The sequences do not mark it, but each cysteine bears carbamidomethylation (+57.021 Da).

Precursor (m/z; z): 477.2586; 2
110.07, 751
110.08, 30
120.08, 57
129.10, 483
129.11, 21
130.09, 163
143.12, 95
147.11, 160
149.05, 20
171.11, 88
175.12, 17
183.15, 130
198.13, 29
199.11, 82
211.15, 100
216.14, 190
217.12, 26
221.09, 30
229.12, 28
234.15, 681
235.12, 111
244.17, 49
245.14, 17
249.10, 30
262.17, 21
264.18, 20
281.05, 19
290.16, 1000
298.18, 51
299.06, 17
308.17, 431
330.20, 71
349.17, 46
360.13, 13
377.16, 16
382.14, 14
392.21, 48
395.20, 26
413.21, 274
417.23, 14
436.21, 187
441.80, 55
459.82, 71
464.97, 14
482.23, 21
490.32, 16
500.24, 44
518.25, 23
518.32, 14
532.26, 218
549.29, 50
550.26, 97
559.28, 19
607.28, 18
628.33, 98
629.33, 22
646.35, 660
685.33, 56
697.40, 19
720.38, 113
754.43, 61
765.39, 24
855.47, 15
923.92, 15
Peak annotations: 110.07 is Imm-H; 129.10 is y1-18; 130.09 is y1-17; 143.12 is a2; 147.11 is y1; 171.11 is b2; 183.15 is PI-28 internal; 211.15 is PI internal; 216.14 is y2-18; 217.12 is y2-17; 234.15 is y2; 235.12 is HP internal; 290.16 is b3-18; 298.18 is PIS internal; 308.17 is b3; 349.17 is y3; 392.21 is y7^2; 395.20 is b8-18^2; 413.21 is PISD internal; 436.21 is y4; 500.24 is PISDS internal; 518.32 is b5; 549.29 is y5; 628.33 is y6-18; 646.35 is y6; 720.38 is b7; 765.39 is y7-18
Proposed sequence: GIHPISDSK
Probability correct: 0.99
Also possible: none close
Mods: none
Formula: C41H68N12O14
Error: +5.1 ppm
Cleavages seen: 7 of 8
Species: Homo sapiens
Observed mass: 952.503 Da

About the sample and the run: The sample was taken from Homo sapiens. Enzyme: trypsin. MS2 fragmentation method: HCD.